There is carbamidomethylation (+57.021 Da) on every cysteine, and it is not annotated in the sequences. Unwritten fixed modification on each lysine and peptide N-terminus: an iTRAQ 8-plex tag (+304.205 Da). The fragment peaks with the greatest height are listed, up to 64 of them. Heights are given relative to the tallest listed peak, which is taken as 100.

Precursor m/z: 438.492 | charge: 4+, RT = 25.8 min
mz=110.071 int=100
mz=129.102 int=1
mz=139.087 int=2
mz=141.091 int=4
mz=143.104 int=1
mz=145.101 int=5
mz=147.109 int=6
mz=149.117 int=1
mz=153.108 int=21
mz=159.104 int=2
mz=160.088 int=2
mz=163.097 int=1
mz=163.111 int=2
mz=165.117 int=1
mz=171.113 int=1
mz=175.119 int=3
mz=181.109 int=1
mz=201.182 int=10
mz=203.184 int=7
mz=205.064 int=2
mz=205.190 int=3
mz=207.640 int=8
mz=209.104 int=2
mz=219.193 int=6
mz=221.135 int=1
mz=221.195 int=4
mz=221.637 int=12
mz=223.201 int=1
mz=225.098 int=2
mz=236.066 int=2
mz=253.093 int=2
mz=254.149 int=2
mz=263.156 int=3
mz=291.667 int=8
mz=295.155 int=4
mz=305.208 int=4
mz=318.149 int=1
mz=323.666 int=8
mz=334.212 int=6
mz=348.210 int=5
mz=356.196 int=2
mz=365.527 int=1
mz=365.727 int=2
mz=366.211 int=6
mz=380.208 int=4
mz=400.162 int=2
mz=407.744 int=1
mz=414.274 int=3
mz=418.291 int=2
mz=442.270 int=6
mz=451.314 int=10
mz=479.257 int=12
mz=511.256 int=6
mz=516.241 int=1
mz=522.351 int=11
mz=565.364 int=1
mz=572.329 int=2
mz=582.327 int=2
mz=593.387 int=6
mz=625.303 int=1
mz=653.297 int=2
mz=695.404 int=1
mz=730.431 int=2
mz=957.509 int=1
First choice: HM(+15.99)GLFDHAAK
Confidence: 0.99
Modifications: oxidation on M2 | Explained intensity: 56% | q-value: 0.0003 | Observed mass: 1749.939 Da | Stretches of unproven order: F5-D6
Annotated peaks: y1 (451.314) | y2 (522.351) | y3 (593.387) | y4^2 (365.727) | b1 (442.270) | b1^2 (221.637) | b2^2 (295.155) | b3^2 (323.666) | b4^2 (380.208) | b6^2 (511.256) | b3-CH4SO (582.327) | b6-CH4SO (957.509) | a1 (414.274) | int. GL (171.113) | int. HA-CO (181.109) | int. M(+15.99)G (205.064) | int. HA (209.104) | int. DH-CO (225.098) | int. DH (253.093) | int. M(+15.99)GL (318.149) | int. FDH (400.162) | imm(H) (110.071) | whole tag (305.208)

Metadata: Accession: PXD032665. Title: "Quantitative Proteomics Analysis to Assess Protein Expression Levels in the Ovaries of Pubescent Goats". Sampled organism(s): Capra hircus. The sample was digested using trypsin. Acquisition was done on Q Exactive HF.